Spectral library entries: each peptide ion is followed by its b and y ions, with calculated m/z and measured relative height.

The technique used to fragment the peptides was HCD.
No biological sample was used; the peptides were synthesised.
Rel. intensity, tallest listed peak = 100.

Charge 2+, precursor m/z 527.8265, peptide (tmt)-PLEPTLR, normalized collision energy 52
175.119  100 (y1) | 288.203  13 (y2) | 327.223  5 (b1) |
389.251  2 (y3) | 440.307  37 (b2) | 486.303  32 (y4) |
569.350  39 (b3) | 615.346  2 (y5) | 666.402  4 (b4) |
728.430  1 (y6) | 767.450  1 (b5)

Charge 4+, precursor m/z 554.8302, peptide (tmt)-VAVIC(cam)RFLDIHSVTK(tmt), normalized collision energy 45
329.239  9 (b1) | 376.276  17 (y1) | 400.276  16 (b2) |
400.745  2 (y5++) | 464.784  8 (b6++) | 477.323  33 (y2) |
499.344  16 (b3) | 538.318  3 (b7++) | 576.392  13 (y3) |
594.860  5 (b8++) | 612.428  9 (b4) | 652.373  100 (b9++) |
663.424  23 (y4) | 708.915  5 (b10++) | 772.459  2 (b5) |
800.483  2 (y5) | 913.567  1 (y6) | 1075.628  3 (b7) |
1303.739  2 (b9)

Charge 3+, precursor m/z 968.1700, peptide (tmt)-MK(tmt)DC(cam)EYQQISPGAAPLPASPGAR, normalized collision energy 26
175.119  2 (y1) | 328.180  3 (y7++) | 400.230  6 (y4) |
417.251  12 (b3++) | 433.248  2 (y9++) | 468.767  2 (y10++) |
487.262  3 (y5) | 497.267  1 (b4++) | 558.299  1 (y6) |
561.788  6 (b5++) | 581.322  22 (y13++) | 624.838  10 (y14++) |
643.320  7 (b6++) | 655.352  20 (y7) | 707.349  26 (b7++) |
768.436  2 (y8) | 771.378  87 (b8++) | 827.920  77 (b9++) |
833.496  3 (b3) | 865.489  46 (y9) | 871.436  100 (b10++) |
919.963  2 (b11++) | 936.526  15 (y10) | 948.473  8 (b12++) |
983.992  18 (b13++) | 1007.563  4 (y11) | 1019.511  30 (b14++) |
1064.585  7 (y12) | 1068.037  1 (b15++) | 1122.569  3 (b5) |
1124.579  7 (b16++) | 1161.637  56 (y13) | 1248.670  36 (y14) |
1252.140  1 (b19++) | 1285.632  3 (b6) | 1361.754  8 (y15) |
1413.691  4 (b7) | 1489.812  3 (y16) | 1541.749  3 (b8) |
1654.833  4 (b9) | 1741.865  5 (b10)

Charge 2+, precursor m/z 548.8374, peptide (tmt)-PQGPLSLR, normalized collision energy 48
175.119  84 (y1) | 288.203  11 (y2) | 375.235  8 (y3) |
455.282  37 (b2) | 512.303  100 (b3) | 585.372  10 (y5) |
609.356  7 (b4) | 642.393  20 (y6) | 722.440  19 (b5) |
770.452  8 (y7) | 809.472  11 (b6)

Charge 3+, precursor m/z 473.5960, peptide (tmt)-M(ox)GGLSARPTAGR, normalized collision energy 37
175.119  27 (y1) | 232.140  3 (y2) | 251.143  16 (y5++) |
303.178  8 (y3) | 329.193  3 (y6++) | 364.712  9 (y7++) |
377.206  2 (b1) | 404.225  12 (y4) | 408.228  4 (y8++) |
434.227  3 (b2) | 459.755  3 (b7++) | 464.770  3 (y9++) |
491.249  8 (b3) | 493.281  15 (y10++) | 501.278  100 (y5) |
521.791  75 (y11++) | 558.805  1 (b9++) | 604.333  7 (b4) |
622.835  2 (b11++) | 691.365  4 (b5) | 762.402  1 (b6)

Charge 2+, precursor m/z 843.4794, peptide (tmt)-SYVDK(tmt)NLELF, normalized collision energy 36
166.086  2 (y1) | 279.170  2 (y2) | 317.202  16 (b1) |
480.266  18 (b2) | 526.313  10 (b5++) | 579.334  12 (b3) |
583.335  40 (b6++) | 639.877  32 (b7++) | 694.361  48 (b4) |
704.398  100 (b8++) | 760.940  21 (b9++) | 992.598  14 (y6) |
1051.619  1 (b5) | 1107.625  5 (y7) | 1165.662  2 (b6) |
1206.693  4 (y8) | 1278.746  1 (b7) | 1369.756  3 (y9) |
1407.788  1 (b8)

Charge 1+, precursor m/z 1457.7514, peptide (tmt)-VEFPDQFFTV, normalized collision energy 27
329.239  20 (b1) | 458.281  47 (b2) | 605.350  95 (b3) |
702.402  7 (b4) | 817.429  100 (b5) | 853.409  27 (y7) |
945.488  39 (b6) | 1000.477  15 (y8) | 1092.556  50 (b7) |
1129.520  5 (y9) | 1239.625  44 (b8) | 1340.672  28 (b9)

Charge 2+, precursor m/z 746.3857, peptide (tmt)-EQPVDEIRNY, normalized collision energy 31
182.081  3 (y1) | 296.124  6 (y2) | 359.213  44 (b1) |
452.225  19 (y3) | 487.271  68 (b2) | 565.309  67 (y4) |
584.324  5 (b3) | 598.827  39 (b8++) | 655.849  25 (b9++) |
683.393  20 (b4) | 694.352  83 (y5) | 798.419  100 (b5) |
809.379  8 (y6) | 908.447  5 (y7) | 927.462  87 (b6) |
1005.500  75 (y8) | 1040.546  17 (b7) | 1133.559  29 (y9)

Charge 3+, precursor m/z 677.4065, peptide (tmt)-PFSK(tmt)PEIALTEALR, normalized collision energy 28
175.119  40 (y1) | 359.240  30 (y3) | 459.794  100 (b4++) |
572.842  40 (b6++) | 629.384  30 (b7++) | 664.903  30 (b8++) |
721.445  10 (b9++) | 771.968  10 (b10++) | 773.452  10 (y7) |
778.964  10 (y12++) | 836.490  30 (b11++) | 872.008  30 (b12++) |
886.536  10 (y8) | 928.550  20 (b13++) | 1112.631  20 (y10)

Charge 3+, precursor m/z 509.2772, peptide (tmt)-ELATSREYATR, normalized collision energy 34
175.119  100 (y1) | 276.167  13 (y2) | 347.204  29 (y3) |
359.213  30 (b1) | 441.725  9 (y7++) | 444.261  33 (b6++) |
472.297  31 (b2) | 492.249  12 (y8++) | 510.267  61 (y4) |
527.767  8 (y9++) | 543.334  62 (b3) | 584.309  44 (y10++) |
590.314  37 (b8++) | 625.833  81 (b9++) | 639.310  52 (y5) |
644.382  28 (b4) | 676.356  84 (b10++) | 731.414  7 (b5)

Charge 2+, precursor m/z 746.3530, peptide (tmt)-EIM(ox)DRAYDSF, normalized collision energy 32
359.213  25 (b1) | 472.297  12 (b2) | 620.297  100 (b8++) |
734.359  12 (b4) | 758.347  38 (y6)

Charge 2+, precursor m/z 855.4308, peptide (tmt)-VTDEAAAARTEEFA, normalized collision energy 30
237.123  13 (y2) | 329.239  75 (b1) | 366.166  4 (y3) |
430.286  16 (b2) | 545.313  100 (b3) | 557.806  26 (b9++) |
608.330  8 (b10++) | 672.852  43 (b11++) | 674.356  29 (b4) |
737.373  78 (b12++) | 745.393  21 (b5) | 752.357  4 (y6) |
810.907  42 (b13++) | 816.430  27 (b6) | 887.467  23 (b7) |
894.432  13 (y8) | 958.504  16 (b8) | 965.469  16 (y9) |
1036.506  26 (y10) | 1165.548  65 (y11) | 1280.575  16 (y12) |
1381.623  45 (y13)

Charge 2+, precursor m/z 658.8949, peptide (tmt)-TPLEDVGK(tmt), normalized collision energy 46
331.218  100 (b1) | 376.276  24 (y1) | 433.297  74 (y2) |
532.366  86 (y3) | 541.355  14 (b3) | 647.393  42 (y4) |
670.397  14 (b4) | 776.435  34 (y5) | 785.424  54 (b5) |
889.519  13 (y6) | 986.572  43 (y7)

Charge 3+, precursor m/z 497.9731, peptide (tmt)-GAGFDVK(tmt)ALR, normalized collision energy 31
120.081  2 (imm F) | 175.119  34 (y1) | 287.192  2 (b1) |
288.203  1 (y2) | 358.229  2 (b2) | 358.753  2 (y4++) |
359.240  2 (y3) | 408.287  100 (y5++) | 415.250  3 (b3) |
465.800  1 (y6++) | 562.319  2 (b4) | 567.340  10 (b7++) |
567.845  6 (y8++) | 602.858  13 (b8++) | 603.364  8 (y9++) |
659.400  15 (b9++) | 677.346  21 (b5)